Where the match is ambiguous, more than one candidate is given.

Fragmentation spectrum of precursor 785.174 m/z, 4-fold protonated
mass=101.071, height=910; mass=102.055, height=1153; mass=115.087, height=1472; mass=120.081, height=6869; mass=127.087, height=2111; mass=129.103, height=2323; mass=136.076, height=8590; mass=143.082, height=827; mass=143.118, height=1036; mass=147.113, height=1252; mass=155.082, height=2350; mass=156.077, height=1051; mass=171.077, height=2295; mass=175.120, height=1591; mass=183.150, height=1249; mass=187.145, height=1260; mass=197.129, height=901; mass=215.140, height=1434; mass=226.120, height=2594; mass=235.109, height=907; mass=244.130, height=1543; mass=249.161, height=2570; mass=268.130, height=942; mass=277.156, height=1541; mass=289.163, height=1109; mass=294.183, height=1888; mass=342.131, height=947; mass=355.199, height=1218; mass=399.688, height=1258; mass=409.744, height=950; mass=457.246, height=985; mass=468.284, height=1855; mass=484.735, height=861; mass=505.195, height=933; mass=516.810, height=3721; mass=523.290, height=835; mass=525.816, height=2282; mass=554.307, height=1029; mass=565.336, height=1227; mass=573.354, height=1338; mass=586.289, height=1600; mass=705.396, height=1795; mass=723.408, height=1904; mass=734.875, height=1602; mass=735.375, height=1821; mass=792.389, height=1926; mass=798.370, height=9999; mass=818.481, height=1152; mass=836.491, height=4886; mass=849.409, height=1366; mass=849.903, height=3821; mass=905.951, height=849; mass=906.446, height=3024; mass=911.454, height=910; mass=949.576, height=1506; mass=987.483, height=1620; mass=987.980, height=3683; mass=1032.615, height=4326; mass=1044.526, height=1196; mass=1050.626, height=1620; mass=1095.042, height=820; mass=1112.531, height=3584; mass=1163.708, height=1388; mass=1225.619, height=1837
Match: LPSGLPASLLTLYLDN[Deamidated]N[Deamidated]KISNIPDEYFK, moderate, 80%
Precursor neutral mass: 3136.667 Da
Fragment ions:
147.113,y(1)
294.183,y(2)
457.246,y(3)
586.289,y(4)
798.370,y(6)
399.688,y(6)++
911.454,y(7)
1112.531,y(9)
1225.619,y(10)
734.875,y(12)++
792.389,y(13)++
849.903,y(14)++
906.446,y(15)++
987.980,y(16)++
1044.526,y(17)++
1095.042,y(18)++
355.199,b(4)
468.284,b(5)
565.336,b(6)
723.408,b(8)
836.491,b(9)
949.576,b(10)
1050.626,b(11)
1163.708,b(12)
129.103,y(1)-H2O
277.156,y(2)-NH3
705.396,b(8)-H2O
818.481,b(9)-H2O
1032.615,b(11)-H2O
183.150,a(2)
187.145,internal LT-CO
197.129,internal LT-H2O
215.140,internal LT
244.130,internal N[Deamidated]K
342.131,internal PDE
505.195,internal PDEY
523.290,internal PSGLPA
102.055,imm E
120.081,imm F
136.076,imm Y
735.375,y(12)++ isotope

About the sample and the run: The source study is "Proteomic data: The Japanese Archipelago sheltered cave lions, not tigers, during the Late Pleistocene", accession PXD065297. The sample: organism: Panthera leo; material: bone; setting: modern museum specimen; extract: ammonium bicarbonate extraction, trypsin digestion. Cleaved with trypsin. For these measurements the instrument was Orbitrap Exploris 480 and fragmentation was done by HCD.